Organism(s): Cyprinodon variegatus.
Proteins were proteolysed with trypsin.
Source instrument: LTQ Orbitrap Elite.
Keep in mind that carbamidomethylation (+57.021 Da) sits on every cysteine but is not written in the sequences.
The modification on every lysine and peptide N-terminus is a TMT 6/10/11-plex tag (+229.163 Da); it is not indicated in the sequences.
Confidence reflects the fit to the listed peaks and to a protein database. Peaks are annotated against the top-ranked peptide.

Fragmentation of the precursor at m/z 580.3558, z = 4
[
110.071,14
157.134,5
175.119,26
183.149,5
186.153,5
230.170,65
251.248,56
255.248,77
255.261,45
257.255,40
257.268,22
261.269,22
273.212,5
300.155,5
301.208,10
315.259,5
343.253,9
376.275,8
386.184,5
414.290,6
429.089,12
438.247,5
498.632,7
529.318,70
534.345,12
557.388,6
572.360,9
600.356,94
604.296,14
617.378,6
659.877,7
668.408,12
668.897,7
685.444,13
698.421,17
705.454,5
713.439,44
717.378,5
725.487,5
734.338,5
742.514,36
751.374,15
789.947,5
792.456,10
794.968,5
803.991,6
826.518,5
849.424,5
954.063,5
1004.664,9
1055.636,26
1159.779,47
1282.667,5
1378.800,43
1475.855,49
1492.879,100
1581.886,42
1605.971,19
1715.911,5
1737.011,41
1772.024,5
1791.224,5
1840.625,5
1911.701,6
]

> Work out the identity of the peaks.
{"175.119": "y1", "742.514": "y4", "1055.636": "y7", "698.421": "y10^2", "1492.879": "y11", "1605.971": "y12", "301.208": "b1", "414.290": "b2", "529.318": "b3", "600.356": "b4", "713.439": "b5", "826.518": "b6", "725.487": "y4-NH3", "1378.800": "y10-NH3", "1475.855": "y11-NH3", "794.968": "y12-NH3^2", "273.212": "a1", "572.360": "a4", "685.444": "a5", "300.155": "int. LDA", "438.247": "int. PPSR", "230.170": "cleaved tag"}

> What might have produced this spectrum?
ALDAILPPSRPTDKPLR
Confidence: 0.99